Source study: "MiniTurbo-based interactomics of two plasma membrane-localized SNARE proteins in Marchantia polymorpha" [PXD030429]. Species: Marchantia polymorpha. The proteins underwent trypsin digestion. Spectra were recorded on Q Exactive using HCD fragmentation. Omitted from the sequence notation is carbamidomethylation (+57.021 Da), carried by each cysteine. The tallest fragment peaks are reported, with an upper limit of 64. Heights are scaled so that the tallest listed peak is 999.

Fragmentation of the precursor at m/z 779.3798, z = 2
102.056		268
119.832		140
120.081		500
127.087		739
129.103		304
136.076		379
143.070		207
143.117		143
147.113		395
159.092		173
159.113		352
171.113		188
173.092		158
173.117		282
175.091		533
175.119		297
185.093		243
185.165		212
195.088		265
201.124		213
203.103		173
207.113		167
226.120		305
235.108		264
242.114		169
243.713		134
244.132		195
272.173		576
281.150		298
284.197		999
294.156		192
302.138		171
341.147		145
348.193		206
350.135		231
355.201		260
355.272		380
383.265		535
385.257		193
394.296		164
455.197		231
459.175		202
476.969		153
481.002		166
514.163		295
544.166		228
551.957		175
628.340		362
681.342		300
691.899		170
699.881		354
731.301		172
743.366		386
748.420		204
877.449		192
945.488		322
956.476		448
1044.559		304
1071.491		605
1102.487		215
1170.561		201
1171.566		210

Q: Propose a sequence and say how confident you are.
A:
1) GSVGSVDNVDNELPR - firm

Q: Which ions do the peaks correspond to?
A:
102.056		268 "immonium E"
119.832		140 "n/a"
120.081		500 "n/a"
127.087		739 "n/a"
129.103		304 "n/a"
136.076		379 "n/a"
143.070		207 "n/a"
143.117		143 "n/a"
147.113		395 "n/a"
159.092		173 "n/a"
159.113		352 "n/a"
171.113		188 "n/a"
173.092		158 "n/a"
173.117		282 "n/a"
175.091		533 "n/a"
175.119		297 "y1"
185.093		243 "n/a"
185.165		212 "n/a"
195.088		265 "n/a"
201.124		213 "n/a"
203.103		173 "n/a"
207.113		167 "n/a"
226.120		305 "b3-H2O"
235.108		264 "n/a"
242.114		169 "n/a"
243.713		134 "n/a"
244.132		195 "b3"
272.173		576 "y2"
281.150		298 "n/a"
284.197		999 "n/a"
294.156		192 "n/a"
302.138		171 "n/a"
341.147		145 "n/a"
348.193		206 "n/a"
350.135		231 "n/a"
355.201		260 "n/a"
355.272		380 "n/a"
383.265		535 "n/a"
385.257		193 "y3"
394.296		164 "n/a"
455.197		231 "n/a"
459.175		202 "n/a"
476.969		153 "n/a"
481.002		166 "n/a"
514.163		295 "n/a"
544.166		228 "n/a"
551.957		175 "n/a"
628.340		362 "y5"
681.342		300 "n/a"
691.899		170 "n/a"
699.881		354 "n/a"
731.301		172 "n/a"
743.366		386 "y6"
748.420		204 "n/a"
877.449		192 "n/a"
945.488		322 "n/a"
956.476		448 "y8"
1044.559		304 "n/a"
1071.491		605 "y9"
1102.487		215 "n/a"
1170.561		201 "y10"
1171.566		210 "y10 isotope"

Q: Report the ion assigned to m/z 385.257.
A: The ion observed at m/z 385.257 is y3. It represents the last 3 residues (LPR), charge 1+.

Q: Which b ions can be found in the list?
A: b3.

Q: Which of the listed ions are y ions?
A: y1, y2, y3, y5, y6, y8, y9 and y10.

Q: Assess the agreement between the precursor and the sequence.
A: The m/z calculates to 779.3788, so the error is +1.3 ppm.